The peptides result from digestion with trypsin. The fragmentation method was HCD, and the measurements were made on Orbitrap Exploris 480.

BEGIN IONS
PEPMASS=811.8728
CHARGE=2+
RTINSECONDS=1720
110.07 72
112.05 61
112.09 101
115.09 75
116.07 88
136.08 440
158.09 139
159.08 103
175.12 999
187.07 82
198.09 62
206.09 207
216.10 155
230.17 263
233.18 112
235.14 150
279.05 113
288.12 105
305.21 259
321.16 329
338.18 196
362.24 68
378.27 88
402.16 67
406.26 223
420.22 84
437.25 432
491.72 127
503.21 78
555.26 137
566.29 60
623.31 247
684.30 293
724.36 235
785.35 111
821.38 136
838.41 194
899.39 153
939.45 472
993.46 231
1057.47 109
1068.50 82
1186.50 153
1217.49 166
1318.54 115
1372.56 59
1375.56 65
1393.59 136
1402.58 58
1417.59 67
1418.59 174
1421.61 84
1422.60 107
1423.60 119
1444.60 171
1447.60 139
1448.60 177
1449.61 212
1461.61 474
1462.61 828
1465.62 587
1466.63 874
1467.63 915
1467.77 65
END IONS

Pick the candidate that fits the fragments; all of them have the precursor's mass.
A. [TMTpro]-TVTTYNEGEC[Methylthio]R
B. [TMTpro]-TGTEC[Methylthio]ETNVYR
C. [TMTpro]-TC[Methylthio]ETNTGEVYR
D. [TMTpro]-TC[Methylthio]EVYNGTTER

Candidate C, [TMTpro]-TC[Methylthio]ETNTGEVYR.

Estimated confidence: 0.99
Assigned peaks: imm R-NH3 at 112.09, imm Y at 136.08, y1-NH3 at 158.09, int TG at 159.08, y1 at 175.12, int GE at 187.07, int TN-H2O at 198.09, int TN at 216.10, int C[Methylthio]E at 279.05, int TGE at 288.12, intact tag at 305.21, y2-NH3 at 321.16, y2 at 338.18, a1 at 378.27, int NTGE at 402.16, b1 at 406.26, y3-NH3 at 420.22, y3 at 437.25, b2 at 555.26, y4 at 566.29, y5 at 623.31, b3 at 684.30, y6 at 724.36, b4 at 785.35, y7-NH3 at 821.38, y7 at 838.41, b5 at 899.39, y8 at 939.45, b7 at 1057.47, y9 at 1068.50, b8 at 1186.50, y10 at 1217.49